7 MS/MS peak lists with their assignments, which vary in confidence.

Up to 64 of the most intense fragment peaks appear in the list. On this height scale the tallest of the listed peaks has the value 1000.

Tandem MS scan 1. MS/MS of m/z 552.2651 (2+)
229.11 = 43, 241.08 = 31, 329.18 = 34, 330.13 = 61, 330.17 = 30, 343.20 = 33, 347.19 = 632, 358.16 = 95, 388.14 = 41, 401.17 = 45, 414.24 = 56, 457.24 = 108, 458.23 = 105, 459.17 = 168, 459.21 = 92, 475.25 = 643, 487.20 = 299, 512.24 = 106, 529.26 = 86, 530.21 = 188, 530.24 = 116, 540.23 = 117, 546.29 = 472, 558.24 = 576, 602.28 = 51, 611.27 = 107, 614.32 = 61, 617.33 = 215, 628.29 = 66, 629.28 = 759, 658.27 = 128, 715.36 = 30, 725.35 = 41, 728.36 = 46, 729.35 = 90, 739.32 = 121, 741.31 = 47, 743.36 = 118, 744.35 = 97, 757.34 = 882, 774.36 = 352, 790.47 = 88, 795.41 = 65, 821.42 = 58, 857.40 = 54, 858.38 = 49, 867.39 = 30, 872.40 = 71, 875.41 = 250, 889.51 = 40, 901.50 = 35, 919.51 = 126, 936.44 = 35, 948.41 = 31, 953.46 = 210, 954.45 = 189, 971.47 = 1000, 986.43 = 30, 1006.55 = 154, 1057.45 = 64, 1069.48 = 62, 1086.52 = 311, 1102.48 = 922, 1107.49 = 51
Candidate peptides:
* VEEEAAQK[+86.0368]N	90%
Modifications: hydroxyisobutyrylation on K8
Molecular formula: C45H74N12O20
Precursor mass error: +1.3 ppm
Bonds covered: 7 of 8
Organism: Mus musculus
Termini: one end was not made by the enzyme
Order taken from the database: V1-E2
Assignments: y2-H2O 329.18 | int. EEA 330.13 | a3 330.17 | int. QK[+86.0368] 343.20 | y2 347.19 | b3 358.16 | int. EEE 388.14 | int. EEAA 401.17 | int. AQK[+86.0368] 414.24 | y3-H2O 457.24 | y3-NH3 458.23 | int. EEEA 459.17 | a4 459.21 | y3 475.25 | b4 487.20 | y4-NH3 529.26 | b5-H2O 540.23 | y4 546.29 | b5 558.24 | b6-H2O 611.27 | y5 617.33 | b6 629.28 | y6-H2O 728.36 | y6-NH3 729.35 | b7-H2O 739.32 | b7 757.34 | y7-H2O 857.40 | y7-NH3 858.38 | y7 875.41 | b8-H2O 953.46 | b8-NH3 954.45 | b8 971.47 | y8-H2O 986.43

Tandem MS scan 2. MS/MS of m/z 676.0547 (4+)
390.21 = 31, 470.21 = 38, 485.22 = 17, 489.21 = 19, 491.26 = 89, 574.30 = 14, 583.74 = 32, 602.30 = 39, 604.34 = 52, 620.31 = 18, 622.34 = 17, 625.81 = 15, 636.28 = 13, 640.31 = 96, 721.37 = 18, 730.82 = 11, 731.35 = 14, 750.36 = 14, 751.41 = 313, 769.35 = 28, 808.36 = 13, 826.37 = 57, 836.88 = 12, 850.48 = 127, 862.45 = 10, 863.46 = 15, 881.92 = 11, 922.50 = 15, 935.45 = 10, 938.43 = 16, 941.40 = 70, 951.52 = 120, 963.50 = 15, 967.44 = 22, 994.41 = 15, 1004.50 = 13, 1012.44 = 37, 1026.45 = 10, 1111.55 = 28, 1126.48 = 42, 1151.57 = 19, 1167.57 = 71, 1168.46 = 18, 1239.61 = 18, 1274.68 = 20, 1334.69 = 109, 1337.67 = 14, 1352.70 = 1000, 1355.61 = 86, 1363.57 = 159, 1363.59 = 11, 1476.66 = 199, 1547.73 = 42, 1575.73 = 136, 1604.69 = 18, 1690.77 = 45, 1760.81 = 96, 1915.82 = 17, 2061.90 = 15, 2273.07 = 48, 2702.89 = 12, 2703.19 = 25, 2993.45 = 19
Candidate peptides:
* HM[+15.9949]N[+0.9840]GYGSHTFK[+86.0368]LVNADGEAVYC[+57.0215]K	40%
* other	60%
Assignments: y3 470.21 | y5 640.31 | y6 769.35 | y7-H2O 808.36 | y7 826.37 | b14-NH3++ 836.88 | y8 941.40 | y9 1012.44 | y10 1126.48 | b11 1363.57 | b12 1476.66 | a13 1547.73 | b13 1575.73 | b15 1760.81 | b17-NH3 1915.82 | b18 2061.90

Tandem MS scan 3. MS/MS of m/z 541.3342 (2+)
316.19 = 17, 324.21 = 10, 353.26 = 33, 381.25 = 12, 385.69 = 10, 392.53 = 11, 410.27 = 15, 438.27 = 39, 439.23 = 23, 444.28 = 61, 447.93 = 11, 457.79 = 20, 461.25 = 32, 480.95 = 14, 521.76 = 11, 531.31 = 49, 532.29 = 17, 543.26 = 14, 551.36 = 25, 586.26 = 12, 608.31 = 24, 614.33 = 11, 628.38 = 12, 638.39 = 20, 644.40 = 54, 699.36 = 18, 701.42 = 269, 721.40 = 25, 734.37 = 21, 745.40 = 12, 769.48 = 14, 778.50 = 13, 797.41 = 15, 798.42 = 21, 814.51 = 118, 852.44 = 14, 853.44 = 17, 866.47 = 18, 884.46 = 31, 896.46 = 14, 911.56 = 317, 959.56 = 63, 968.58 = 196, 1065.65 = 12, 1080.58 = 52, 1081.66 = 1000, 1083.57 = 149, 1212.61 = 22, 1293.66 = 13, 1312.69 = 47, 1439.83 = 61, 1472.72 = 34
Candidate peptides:
* IGPLGLSPK[+72.0211]K	80%
* IGPLGLSPKK[+72.0211]	5%
Same sequence; the site is what is uncertain.
Organism: Mus musculus
Assignments for the leading candidate: a4 353.26 | b4 381.25 | a5 410.27 | b5 438.27 | y3 444.28 | y4 531.31 | b6 551.36 | b7 638.39 | y5 644.40 | y6 701.42 | y7 814.51 | y8 911.56 | y9 968.58 | precursor 1081.66

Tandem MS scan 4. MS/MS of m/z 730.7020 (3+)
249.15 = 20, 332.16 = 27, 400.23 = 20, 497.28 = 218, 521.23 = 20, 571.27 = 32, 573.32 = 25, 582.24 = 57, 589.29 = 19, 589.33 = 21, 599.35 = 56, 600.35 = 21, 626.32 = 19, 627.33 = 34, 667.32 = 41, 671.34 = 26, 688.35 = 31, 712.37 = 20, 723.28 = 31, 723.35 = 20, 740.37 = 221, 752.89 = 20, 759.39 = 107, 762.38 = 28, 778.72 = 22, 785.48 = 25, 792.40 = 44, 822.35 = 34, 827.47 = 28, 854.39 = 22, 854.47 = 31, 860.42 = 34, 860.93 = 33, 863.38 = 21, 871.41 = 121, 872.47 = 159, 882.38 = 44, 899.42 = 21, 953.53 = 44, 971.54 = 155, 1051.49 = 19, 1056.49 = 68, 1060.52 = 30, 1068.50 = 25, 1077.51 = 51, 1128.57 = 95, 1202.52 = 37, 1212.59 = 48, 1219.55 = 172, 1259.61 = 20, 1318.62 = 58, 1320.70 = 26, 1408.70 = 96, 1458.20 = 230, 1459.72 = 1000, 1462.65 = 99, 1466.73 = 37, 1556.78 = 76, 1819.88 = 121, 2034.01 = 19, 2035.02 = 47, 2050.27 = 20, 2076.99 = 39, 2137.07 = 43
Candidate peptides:
* DATSK[+86.0368]VALVYGQMNEPPGAR	90%
Modifications: hydroxyisobutyrylation on K5
Molecular formula: C94H152N26O32S
Precursor mass error: +2.5 ppm
Bonds covered: 11 of 19
Organism: Mus musculus
Order taken from the database: D1-K5, G11-Q12, P17-R20
Assignments: y5++ 249.15 | y4 400.23 | y5 497.28 | b5-H2O 571.27 | b5 589.29 | y6 626.32 | b6 688.35 | y7 740.37 | b7 759.39 | y15-H2O++ 792.40 | y8-NH3 854.39 | b8-H2O 854.47 | y8 871.41 | b8 872.47 | b9-H2O 953.53 | b9 971.54 | y10 1056.49 | y11-NH3 1202.52 | y11 1219.55 | y12 1318.62

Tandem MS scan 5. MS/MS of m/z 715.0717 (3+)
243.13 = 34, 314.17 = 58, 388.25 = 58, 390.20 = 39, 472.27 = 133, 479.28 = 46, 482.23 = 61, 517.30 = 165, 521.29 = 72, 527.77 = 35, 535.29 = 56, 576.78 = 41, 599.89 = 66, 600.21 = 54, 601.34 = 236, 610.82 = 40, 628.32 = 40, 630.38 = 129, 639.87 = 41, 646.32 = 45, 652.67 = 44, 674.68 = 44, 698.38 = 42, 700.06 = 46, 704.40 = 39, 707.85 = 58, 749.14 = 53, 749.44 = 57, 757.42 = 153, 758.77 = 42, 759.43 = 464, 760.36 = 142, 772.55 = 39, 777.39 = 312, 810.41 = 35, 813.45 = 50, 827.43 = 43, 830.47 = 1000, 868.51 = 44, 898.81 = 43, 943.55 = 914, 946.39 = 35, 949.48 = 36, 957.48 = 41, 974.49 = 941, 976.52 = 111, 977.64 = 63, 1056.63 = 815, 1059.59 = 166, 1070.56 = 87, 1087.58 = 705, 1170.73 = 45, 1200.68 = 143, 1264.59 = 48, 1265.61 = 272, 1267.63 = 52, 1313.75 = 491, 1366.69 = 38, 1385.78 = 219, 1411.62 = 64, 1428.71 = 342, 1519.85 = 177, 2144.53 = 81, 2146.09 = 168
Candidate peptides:
* FLEQQNK[+86.0368]ILLAELEQLK	90%
Modifications: hydroxyisobutyrylation on K7
Molecular formula: C98H163N23O30
Precursor mass error: -0.2 ppm
Bonds covered: 11 of 16
Organism: Mus musculus
Order taken from the database: F1-E3, Q15-K17
Assignments: int. LE 243.13 | int. LAE 314.17 | y3 388.25 | b3 390.20 | y8++ 472.27 | y4 517.30 | b8-H2O++ 535.29 | b5-H2O 628.32 | y5 630.38 | b5 646.32 | b12++ 757.42 | y6 759.43 | b6 760.36 | y7 830.47 | y14-H2O++ 868.51 | y8 943.55 | b7-NH3 957.48 | b7 974.49 | y9 1056.63 | a8 1059.59 | b8-NH3 1070.56 | b8 1087.58 | b9 1200.68 | b10 1313.75

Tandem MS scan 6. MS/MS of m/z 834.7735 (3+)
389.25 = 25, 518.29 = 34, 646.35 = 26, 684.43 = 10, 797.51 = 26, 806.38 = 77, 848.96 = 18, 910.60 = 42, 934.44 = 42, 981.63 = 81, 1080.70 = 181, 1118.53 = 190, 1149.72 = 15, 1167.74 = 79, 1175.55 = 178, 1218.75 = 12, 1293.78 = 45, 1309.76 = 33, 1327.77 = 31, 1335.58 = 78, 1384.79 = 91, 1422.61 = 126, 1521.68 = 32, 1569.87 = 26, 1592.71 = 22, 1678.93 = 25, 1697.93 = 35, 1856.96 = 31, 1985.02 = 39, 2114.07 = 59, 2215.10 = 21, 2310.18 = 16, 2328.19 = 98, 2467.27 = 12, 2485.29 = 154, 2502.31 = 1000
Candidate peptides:
* KLVK[+86.0368]EIIAVSC[+57.0215]GPSQC[+57.0215]QETIR	90%
Modifications: hydroxyisobutyrylation on K4, carbamidomethylation on C11 and carbamidomethylation on C16
Molecular formula: C106H184N30O35S2
Precursor mass error: +0.2 ppm
Bonds covered: 15 of 20
Order taken from the database: K1-E5, P13-S14
Assignments: y3 389.25 | y4 518.29 | y5 646.35 | b5 684.43 | b6 797.51 | y6 806.38 | b15++ 848.96 | b7 910.60 | y7 934.44 | b8 981.63 | b9 1080.70 | y9 1118.53 | b10-H2O 1149.72 | b10 1167.74 | y10 1175.55 | b11-H2O 1309.76 | b11 1327.77 | y11 1335.58 | b12 1384.79 | y12 1422.61 | y13 1521.68 | y14 1592.71 | b15-H2O 1678.93 | b16 1856.96 | b17 1985.02 | b18 2114.07 | b19 2215.10 | b20-H2O 2310.18 | b20 2328.19 | precursor 2502.31

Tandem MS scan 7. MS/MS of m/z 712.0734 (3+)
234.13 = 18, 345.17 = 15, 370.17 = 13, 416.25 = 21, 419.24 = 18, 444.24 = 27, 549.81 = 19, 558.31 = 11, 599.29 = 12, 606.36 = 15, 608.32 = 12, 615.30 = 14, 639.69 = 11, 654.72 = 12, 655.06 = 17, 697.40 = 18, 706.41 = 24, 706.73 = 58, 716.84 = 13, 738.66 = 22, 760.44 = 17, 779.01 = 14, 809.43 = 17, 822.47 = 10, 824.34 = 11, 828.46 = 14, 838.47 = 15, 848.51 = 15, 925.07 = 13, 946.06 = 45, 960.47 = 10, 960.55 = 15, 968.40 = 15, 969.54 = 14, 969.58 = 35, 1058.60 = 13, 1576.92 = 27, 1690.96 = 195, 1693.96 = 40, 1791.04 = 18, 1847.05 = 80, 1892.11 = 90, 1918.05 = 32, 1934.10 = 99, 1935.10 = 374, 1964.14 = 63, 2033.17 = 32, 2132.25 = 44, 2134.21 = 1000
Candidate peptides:
* TVSGVNGPLVILDHVK[+86.0368]FPR	25%
* other	75%
Assignments: b4 345.17 | a5 416.25 | y3 419.24 | b5 444.24 | y12++ 760.44 | y13 1576.92 | y14 1690.96 | y16 1847.05 | y17 1934.10 | y18 2033.17 | precursor 2134.21

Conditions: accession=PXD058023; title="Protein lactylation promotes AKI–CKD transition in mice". The sample was prepared from Mus musculus. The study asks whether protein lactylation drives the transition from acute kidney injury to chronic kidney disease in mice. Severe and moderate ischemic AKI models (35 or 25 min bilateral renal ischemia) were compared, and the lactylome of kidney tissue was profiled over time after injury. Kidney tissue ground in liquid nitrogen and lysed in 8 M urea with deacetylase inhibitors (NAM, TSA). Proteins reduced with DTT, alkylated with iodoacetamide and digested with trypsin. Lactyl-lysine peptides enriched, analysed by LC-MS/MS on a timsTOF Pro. Peptides were generated by digestion with trypsin. Data were collected on timsTOF Pro. Peaks come from MaxQuant's processed lists, in which most multiply charged fragments are given as 1+.